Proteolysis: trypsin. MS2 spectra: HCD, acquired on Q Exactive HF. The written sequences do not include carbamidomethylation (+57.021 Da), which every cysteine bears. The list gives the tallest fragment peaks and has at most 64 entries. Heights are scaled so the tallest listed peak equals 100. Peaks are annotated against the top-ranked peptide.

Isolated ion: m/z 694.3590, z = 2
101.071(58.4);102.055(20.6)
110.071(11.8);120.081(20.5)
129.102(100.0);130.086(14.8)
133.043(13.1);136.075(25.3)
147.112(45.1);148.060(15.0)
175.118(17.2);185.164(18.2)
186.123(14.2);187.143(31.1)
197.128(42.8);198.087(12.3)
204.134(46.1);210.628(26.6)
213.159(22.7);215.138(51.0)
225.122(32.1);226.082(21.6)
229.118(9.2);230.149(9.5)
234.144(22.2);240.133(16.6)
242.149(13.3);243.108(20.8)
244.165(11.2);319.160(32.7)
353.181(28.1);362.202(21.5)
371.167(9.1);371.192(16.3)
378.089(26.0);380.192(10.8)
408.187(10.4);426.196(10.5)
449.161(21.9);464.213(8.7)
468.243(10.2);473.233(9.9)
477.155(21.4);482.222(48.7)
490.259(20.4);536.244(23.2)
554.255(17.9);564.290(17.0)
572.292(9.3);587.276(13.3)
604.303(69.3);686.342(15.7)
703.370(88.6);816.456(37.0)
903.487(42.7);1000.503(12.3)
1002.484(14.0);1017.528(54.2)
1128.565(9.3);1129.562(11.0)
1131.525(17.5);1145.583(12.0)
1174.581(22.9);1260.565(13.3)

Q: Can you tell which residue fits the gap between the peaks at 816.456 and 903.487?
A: It works out to 87.031, which fits serine (S) (residue mass 87.032).

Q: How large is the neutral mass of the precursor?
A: Take the m/z, subtract 1.00728, multiply what remains by 2, and you get 1386.703 Da.

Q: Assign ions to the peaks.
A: y1 +K 147.112; y2 +S 234.144; y3 +Q 362.202; y4 +Q 490.259; y5 +N 604.303; y6 +V 703.370; y7 +I 816.456; y8 +S 903.487; y9 +N 1017.528; y10 +Q 1145.583; b3 +ELQ 371.192; y1-H2O 129.102; y1-NH3 130.086; y4-NH3 473.233; y5-NH3 587.276; y6-NH3 686.342; y9-NH3 1000.503; y10-NH3 1128.565; y10-H2O++ 564.290; b2-H2O 225.122; b3-H2O 353.181; b5-H2O 554.255; a1 102.055; a2 215.138; internal-IV-CO 185.164; internal-IV 213.159; internal-LQ 242.149; internal-QN 243.108; internal-NQQ 371.167; immonium Q 101.071; y10-NH3 13C 1129.562

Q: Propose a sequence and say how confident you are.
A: ELQNSIVNQQSK (confidence 99%)

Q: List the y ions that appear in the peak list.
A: y1, y2, y3, y4, y5, y6, y7, y8, y9 and y10.

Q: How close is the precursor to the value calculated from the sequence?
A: Compared with the calculated m/z (694.3624), the error amounts to -4.9 ppm.

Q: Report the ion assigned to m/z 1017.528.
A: m/z 1017.528, ion y9, the last 9 residues (NSIVNQQSK), charge 1+.

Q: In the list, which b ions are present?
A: b3.